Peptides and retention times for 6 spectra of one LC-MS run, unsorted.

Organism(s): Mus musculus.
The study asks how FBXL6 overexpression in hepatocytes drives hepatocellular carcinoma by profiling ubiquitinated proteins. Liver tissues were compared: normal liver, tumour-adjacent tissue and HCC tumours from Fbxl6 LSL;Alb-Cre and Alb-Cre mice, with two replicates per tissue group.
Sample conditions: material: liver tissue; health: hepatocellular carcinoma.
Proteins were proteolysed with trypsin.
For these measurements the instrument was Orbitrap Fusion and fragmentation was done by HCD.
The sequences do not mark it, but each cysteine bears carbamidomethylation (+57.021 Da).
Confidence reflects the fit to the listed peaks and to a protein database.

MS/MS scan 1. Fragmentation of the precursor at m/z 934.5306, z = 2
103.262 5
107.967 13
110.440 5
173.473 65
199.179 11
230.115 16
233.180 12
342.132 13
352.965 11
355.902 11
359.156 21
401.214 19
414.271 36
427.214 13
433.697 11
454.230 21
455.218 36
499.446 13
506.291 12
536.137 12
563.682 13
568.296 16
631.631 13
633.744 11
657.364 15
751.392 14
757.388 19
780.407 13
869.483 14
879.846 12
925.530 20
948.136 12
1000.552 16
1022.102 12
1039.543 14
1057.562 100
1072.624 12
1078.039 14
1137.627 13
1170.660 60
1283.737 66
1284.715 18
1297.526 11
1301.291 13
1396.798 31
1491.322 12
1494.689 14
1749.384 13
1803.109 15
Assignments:
- b(2), 230.115
- b(3)-NH3, 342.132
- b(3), 359.156
- internal GTK(+114.04), 401.214
- y(4), 414.271
- b(4)-H2O, 454.230
- b(4)-NH3, 455.218
- b(5)-NH3, 568.296
- y(6), 657.364
- precursor-H2O++, 925.530
- y(8), 1000.552
- y(9)-H2O, 1039.543
- y(9), 1057.562
- y(10), 1170.660
- y(11), 1283.737
- y(12), 1396.798
First choice: QTELLLLGTK(+114.04)ENPGLK, confident, 99%
tR = 28.7 min

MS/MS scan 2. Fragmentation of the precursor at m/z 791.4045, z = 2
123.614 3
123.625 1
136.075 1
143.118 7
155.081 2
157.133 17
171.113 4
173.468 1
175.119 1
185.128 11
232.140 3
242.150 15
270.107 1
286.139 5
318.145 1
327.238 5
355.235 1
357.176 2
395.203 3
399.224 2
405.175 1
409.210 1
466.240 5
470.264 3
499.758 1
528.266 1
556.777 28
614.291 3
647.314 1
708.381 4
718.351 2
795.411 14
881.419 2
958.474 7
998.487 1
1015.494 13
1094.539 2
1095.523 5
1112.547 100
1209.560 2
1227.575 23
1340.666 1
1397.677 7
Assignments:
- Imm-Y, 136.075
- internal IG-CO, 143.118
- internal PG, 155.081
- a(2), 157.133
- internal IG, 171.113
- y(1), 175.119
- b(2), 185.128
- y(2), 232.140
- b(3), 242.150
- internal DPG, 270.107
- internal GID, 286.139
- internal PGY, 318.145
- a(4), 327.238
- b(4), 355.235
- y(3), 395.203
- internal IGID, 399.224
- internal PGYS, 405.175
- y(4), 466.240
- b(5), 470.264
- y(9)++, 556.777
- y(10)++, 614.291
- internal PGYSK(+114.04), 647.314
- y(5), 708.381
- internal PGYSK(+114.04)A, 718.351
- y(6), 795.411
- y(7), 958.474
- y(8), 1015.494
- y(9)-H2O, 1094.539
- y(9)-NH3, 1095.523
- y(9), 1112.547
- y(10)-H2O, 1209.560
- y(10), 1227.575
- y(11), 1340.666
- y(12), 1397.677
First choice: AIGIDPGYSK(+114.04)AYGR, confident, 99%
tR = 15.9 min

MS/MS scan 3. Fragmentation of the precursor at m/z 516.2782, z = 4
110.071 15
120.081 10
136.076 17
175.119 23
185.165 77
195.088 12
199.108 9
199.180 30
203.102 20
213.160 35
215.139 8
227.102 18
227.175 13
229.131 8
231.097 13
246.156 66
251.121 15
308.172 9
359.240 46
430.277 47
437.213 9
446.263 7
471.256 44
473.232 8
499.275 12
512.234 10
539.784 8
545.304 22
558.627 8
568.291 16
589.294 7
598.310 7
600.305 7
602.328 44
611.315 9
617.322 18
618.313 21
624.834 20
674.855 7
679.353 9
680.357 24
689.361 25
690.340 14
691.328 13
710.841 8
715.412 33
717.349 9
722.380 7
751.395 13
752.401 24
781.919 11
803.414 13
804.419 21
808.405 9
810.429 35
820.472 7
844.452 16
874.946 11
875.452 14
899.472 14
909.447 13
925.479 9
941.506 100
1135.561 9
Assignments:
- Imm-H, 110.071
- y(1), 175.119
- a(2), 185.165
- internal GH, 195.088
- internal PE-CO, 199.108
- internal TE-CO, 203.102
- b(2), 213.160
- internal LT, 215.139
- internal PE, 227.102
- y(2)-NH3, 229.131
- internal TE, 231.097
- y(2), 246.156
- internal LGH, 308.172
- y(3), 359.240
- y(4), 430.277
- internal ELGH, 437.213
- y(9)++, 471.256
- internal TEK(+114.04), 473.232
- internal PEIGD, 512.234
- y(10)++, 539.784
- y(5), 545.304
- y(11)++, 568.291
- y(6), 602.328
- y(16)+++, 617.322
- y(12)++, 624.834
- y(13)-H2O++, 680.357
- y(13)++, 689.361
- y(7), 715.412
- b(12)-NH3++, 722.380
- b(14)-NH3++, 808.405
- y(14)++, 810.429
- y(8), 844.452
- y(15)++, 874.946
- y(15)++ 13C, 875.452
- y(16)++, 925.479
- y(9), 941.506
First choice: VLTEK(+114.04)ELGHPEIGDAIAR, confident, 99%
tR = 20.8 min

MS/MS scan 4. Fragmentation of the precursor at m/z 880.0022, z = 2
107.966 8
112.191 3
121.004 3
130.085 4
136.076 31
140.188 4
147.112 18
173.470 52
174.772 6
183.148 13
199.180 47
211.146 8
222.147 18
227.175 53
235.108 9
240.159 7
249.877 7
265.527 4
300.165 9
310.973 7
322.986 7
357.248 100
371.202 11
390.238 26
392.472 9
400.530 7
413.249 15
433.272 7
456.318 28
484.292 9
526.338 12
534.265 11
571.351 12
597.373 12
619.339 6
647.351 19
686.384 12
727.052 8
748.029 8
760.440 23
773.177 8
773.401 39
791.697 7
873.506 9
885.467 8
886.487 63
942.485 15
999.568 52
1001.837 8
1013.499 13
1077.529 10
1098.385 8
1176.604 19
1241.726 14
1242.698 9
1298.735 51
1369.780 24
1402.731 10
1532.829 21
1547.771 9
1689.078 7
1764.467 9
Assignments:
- y(1)-NH3, 130.085
- Imm-Y, 136.076
- y(1), 147.112
- internal PI-CO, 183.148
- a(2), 199.180
- internal PI, 211.146
- b(2), 227.175
- internal YA, 235.108
- internal GK(+114.04), 300.165
- y(3), 357.248
- internal AGK(+114.04), 371.202
- b(3), 390.238
- internal GK(+114.04)I, 413.249
- y(4), 456.318
- internal GK(+114.04)IL, 526.338
- internal YAGK(+114.04), 534.265
- y(5), 571.351
- y(6), 686.384
- b(6), 760.440
- y(7), 773.401
- b(7), 873.506
- y(8), 886.487
- y(9), 999.568
- y(10), 1241.726
- y(11), 1298.735
- y(12), 1369.780
- b(12), 1402.731
- y(13), 1532.829
First choice: LIYAGK(+114.04)ILSDDVPIK, confident, 99%
tR = 32.0 min

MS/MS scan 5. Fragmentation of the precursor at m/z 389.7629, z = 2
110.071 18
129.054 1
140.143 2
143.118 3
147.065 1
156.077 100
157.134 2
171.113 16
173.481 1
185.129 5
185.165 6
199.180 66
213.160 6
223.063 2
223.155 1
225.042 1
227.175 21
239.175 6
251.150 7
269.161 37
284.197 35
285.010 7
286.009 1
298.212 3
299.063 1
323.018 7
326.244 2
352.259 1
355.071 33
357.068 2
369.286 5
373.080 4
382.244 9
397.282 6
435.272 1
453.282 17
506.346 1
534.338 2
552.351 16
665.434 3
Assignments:
- Imm-H, 110.071
- internal VA-CO, 143.118
- y(1), 156.077
- internal AL-CO, 157.134
- internal VA, 171.113
- internal AL, 185.129
- internal LV-CO, 185.165
- a(2), 199.180
- internal LV, 213.160
- b(2), 227.175
- y(2)-H2O, 251.150
- y(2), 269.161
- internal LVA, 284.197
- internal ALL, 298.212
- b(3), 326.244
- a(4), 369.286
- y(3), 382.244
- b(4), 397.282
- y(4)-H2O, 435.272
- y(4), 453.282
- y(5), 552.351
- y(6), 665.434
First choice: LLVALLH, confident, 99%
tR = 30.2 min

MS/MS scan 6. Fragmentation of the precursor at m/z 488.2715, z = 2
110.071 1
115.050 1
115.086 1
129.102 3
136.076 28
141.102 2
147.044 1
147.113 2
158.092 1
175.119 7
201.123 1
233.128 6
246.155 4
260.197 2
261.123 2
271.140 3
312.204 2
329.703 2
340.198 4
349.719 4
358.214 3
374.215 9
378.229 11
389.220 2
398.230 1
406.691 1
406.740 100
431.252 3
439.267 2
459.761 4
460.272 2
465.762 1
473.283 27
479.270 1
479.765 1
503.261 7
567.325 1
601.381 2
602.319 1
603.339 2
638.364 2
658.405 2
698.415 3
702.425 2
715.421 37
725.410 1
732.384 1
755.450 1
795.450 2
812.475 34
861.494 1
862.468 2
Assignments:
- Imm-Y, 136.076
- y(1)-NH3, 158.092
- y(1), 175.119
- a(2), 233.128
- y(2), 246.155
- b(2), 261.123
- internal PK(+114.04)-CO, 312.204
- internal PK(+114.04), 340.198
- y(5)++, 358.214
- y(3), 374.215
- y(6)-NH3++, 398.230
- y(6)++, 406.740
- internal PK(+114.04)V, 439.267
- y(4), 473.283
- precursor-H2O++, 479.270
- b(3), 503.261
- internal PK(+114.04)VQ, 567.325
- internal PK(+114.04)VQA, 638.364
- y(5), 715.421
- y(6)-NH3, 795.450
- y(6), 812.475
First choice: YPK(+114.04)VQAR, confident, 99%
tR = 4.8 min